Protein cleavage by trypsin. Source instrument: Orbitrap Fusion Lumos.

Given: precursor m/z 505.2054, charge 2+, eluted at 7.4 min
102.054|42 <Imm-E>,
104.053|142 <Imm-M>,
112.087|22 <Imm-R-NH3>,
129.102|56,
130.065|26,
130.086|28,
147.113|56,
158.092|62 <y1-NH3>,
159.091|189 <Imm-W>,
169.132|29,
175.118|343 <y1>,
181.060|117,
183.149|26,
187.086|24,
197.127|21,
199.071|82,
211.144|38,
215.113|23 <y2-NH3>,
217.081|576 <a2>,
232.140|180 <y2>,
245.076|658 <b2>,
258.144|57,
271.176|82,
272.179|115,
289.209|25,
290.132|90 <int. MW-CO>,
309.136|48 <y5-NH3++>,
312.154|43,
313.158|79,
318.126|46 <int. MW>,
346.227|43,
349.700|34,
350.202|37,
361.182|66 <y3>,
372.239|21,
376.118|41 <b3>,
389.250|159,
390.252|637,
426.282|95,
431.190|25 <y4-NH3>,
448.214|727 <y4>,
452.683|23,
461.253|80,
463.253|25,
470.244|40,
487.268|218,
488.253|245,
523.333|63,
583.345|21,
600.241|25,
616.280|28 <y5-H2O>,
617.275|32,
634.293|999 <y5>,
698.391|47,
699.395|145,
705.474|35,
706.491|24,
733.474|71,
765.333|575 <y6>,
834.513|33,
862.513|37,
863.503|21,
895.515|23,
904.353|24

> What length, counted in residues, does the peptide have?
8 amino acid residues.

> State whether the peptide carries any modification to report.
Negative.

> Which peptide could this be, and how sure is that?
DEMWSEGR
Match probability: 99%
Alternative assignments: none in contention

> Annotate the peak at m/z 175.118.
The m/z 175.118 peak is y1, meaning the last residue (R), charge 1+.

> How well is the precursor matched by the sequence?
The calculated m/z equals 505.2058; accordingly, the error equals -0.8 ppm.

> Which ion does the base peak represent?
The peak at m/z 634.293 is y5: the last 5 residues (WSEGR), charge 1+.